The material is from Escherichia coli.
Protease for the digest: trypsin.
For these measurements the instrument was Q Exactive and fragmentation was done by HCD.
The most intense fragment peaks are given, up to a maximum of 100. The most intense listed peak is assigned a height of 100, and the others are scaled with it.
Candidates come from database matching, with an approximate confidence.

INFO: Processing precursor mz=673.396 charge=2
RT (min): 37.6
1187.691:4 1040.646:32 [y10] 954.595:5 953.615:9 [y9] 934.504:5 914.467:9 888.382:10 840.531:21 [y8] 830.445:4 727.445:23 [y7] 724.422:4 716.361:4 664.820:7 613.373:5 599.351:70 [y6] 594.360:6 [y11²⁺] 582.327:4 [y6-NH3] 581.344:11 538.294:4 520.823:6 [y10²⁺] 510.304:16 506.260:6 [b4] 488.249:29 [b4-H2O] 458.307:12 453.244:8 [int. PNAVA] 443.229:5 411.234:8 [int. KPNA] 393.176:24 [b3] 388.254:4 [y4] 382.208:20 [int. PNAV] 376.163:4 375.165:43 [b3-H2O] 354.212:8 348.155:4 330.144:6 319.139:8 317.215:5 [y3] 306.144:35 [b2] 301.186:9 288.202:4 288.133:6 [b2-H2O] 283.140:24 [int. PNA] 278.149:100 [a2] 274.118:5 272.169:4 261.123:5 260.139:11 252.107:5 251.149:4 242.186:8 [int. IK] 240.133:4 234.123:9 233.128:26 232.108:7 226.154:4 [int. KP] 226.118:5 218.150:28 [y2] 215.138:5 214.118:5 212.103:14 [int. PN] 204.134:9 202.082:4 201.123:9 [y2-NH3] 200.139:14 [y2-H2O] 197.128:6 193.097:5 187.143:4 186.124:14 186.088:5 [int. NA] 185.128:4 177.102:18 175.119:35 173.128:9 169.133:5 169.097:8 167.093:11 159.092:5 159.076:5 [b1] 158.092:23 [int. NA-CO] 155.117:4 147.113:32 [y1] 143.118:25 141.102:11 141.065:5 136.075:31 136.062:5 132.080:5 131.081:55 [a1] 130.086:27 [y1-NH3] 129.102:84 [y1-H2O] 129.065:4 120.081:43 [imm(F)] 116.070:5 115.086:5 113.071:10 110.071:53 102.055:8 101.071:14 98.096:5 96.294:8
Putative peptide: [Carbamidomethyl]-TFSIIKPNAVAK
Estimated confidence: fairly confident
Chemical formula: C62H104N16O17 | Intensity explained: 59% | Observed mass: 1344.777 Da